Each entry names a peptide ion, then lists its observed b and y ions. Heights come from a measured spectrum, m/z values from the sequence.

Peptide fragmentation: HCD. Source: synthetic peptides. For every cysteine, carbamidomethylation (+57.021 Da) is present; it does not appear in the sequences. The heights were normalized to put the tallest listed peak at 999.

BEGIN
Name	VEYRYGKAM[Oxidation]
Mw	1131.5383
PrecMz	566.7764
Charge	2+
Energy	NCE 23
#Peak m/z	Intensity	label
166.053	799	y1
229.118	114	b2
237.090	347	y2
448.735	70	b7^2
452.721	999	y7^2
484.253	285	b8^2
517.242	131	y8^2
896.462	369	b7
904.435	83	y7
967.500	434	b8
END

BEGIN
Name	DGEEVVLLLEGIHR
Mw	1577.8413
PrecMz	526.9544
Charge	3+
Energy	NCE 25
#Peak m/z	Intensity	label
173.056	212	b2
175.119	62	y1
302.098	255	b3
306.167	44	y5^2
312.178	61	y2
362.709	234	y6^2
419.251	340	y7^2
431.141	180	b4
475.793	395	y8^2
482.283	347	y4
525.327	956	y9^2
530.209	135	b5
574.861	819	y10^2
611.326	415	y5
629.278	180	b6
639.382	999	y11^2
703.904	347	y12^2
724.410	431	y6
732.414	396	y13^2
742.362	250	b7
837.494	202	y7
855.446	168	b8
950.578	100	y8
END

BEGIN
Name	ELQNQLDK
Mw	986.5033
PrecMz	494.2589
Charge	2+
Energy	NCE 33
#Peak m/z	Intensity	label
147.113	999	y1
243.134	185	b2
262.140	729	y2
375.224	404	y3
503.282	271	y4
613.294	225	b5
617.325	933	y5
745.384	755	y6
858.468	109	y7
END

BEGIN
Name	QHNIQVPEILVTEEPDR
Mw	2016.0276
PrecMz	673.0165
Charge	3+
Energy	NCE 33
#Peak m/z	Intensity	label
175.119	192	y1
266.125	56	b2
290.146	5	y2
311.159	32	b5^2
360.693	25	b6^2
373.669	19	y6^2
380.168	63	b3
387.199	350	y3
409.219	52	b7^2
423.204	5	y7^2
473.741	115	b8^2
493.252	120	b4
516.241	275	y4
530.283	98	b9^2
586.825	42	b10^2
621.310	197	b5
645.284	328	y5
649.335	27	y11^2
720.379	646	b6
746.332	999	y6
817.432	8	b7
845.400	721	y7
946.474	287	b8
958.484	344	y8
1059.558	159	b9
1071.568	107	y9
1172.642	49	b10
1200.611	32	y10
1297.663	81	y11
END

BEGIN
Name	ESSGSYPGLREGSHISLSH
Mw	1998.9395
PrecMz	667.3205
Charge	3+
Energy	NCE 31
#Peak m/z	Intensity	label
156.077	256	y1
217.082	64	b2
243.109	142	y2
347.188	27	y6^2
356.193	40	y3
419.214	18	y8^2
443.225	133	y4
448.167	7	b5
556.309	55	y5
561.786	29	y10^2
618.328	45	y11^2
646.839	91	y12^2
693.368	24	y6
695.365	999	y13^2
722.826	4	b14^2
776.897	217	y14^2
780.400	13	y7
820.413	126	y15^2
837.421	7	y8
848.924	198	y16^2
892.440	291	y17^2
922.942	13	b18^2
935.956	61	y18^2
1235.649	14	y11
1389.723	7	y13
END

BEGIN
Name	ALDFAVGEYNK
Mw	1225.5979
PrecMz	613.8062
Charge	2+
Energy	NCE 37
#Peak m/z	Intensity	label
147.113	197	y1
185.128	999	b2
261.156	723	y2
300.155	999	b3
424.219	744	y3
447.224	93	b4
553.262	171	y4
610.283	971	y5
709.352	630	y6
780.389	497	y7
927.457	209	y8
1042.484	238	y9
END

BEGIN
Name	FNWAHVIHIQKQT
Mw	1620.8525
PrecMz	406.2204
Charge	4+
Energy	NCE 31
#Peak m/z	Intensity	label
120.066	999	y1
248.124	398	y2
262.119	433	b2
309.184	319	y5^2
368.549	226	y9^3
376.219	627	y3
377.714	267	y6^2
392.228	232	y10^3
416.221	31	b10^3
448.198	53	b3
454.254	240	y11^3
483.790	330	y8^2
504.278	337	y4
552.320	526	y9^2
587.838	597	y10^2
617.362	582	y5
656.294	95	b5
754.421	357	y6
867.505	229	y7
966.573	239	y8
END